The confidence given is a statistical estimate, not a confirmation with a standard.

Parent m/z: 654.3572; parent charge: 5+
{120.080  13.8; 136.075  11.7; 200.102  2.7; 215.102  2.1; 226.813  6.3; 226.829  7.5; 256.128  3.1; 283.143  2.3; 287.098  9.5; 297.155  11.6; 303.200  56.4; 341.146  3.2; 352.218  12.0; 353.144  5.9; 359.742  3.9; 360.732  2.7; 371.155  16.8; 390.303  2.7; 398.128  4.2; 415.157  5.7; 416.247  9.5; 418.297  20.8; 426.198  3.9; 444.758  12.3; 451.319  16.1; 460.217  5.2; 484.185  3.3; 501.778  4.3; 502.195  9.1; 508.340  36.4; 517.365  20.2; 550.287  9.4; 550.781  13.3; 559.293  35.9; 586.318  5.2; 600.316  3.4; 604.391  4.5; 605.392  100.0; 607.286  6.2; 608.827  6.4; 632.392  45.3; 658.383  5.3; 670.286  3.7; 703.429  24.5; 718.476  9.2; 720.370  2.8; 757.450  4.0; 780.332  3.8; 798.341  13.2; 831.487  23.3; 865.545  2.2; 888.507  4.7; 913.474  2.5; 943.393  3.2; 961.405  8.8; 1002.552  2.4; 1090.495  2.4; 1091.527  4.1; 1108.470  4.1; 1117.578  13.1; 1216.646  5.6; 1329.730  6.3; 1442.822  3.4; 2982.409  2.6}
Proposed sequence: (tmtpro)-IVDAQGNDVLIPGTDMPAQYFLPGK(tmtpro) (99%)
Modifications: a TMTpro tag on the N-terminus and a TMTpro tag on K25
Elemental formula: C136[13C]14H237N31[15N]4O43S
Precursor error: -0.3 ppm
Matched intensity: 71%
Cleavages seen: 16 of 24
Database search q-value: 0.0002
Residues the ladder does not order: P12-Y20
Assignments:
mz,ion
120.080,immonium F
136.075,immonium Y
200.102,int AQ
215.102,int VD
256.128,int PGT
287.098,int GND
297.155,int PAQ
303.200,y3^2+
359.742,y4^2+
371.155,int PGTD
390.303,a1
415.157,int QGND
418.297,b1
451.319,y1
460.217,int PAQY
502.195,int PGTDM
508.340,y2
517.365,b2
604.391,a3
605.392,y3
607.286,int PAQYF
632.392,b3
703.429,b4
718.476,y4
720.370,int PAQYFL
831.487,b5
865.545,y5
888.507,b6
913.474,y14^2+
1002.552,b7
1117.578,b8
1216.646,b9
1329.730,b10
1442.822,b11

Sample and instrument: The digesting enzyme was trypsin. Note that the instrument was Orbitrap Fusion Lumos.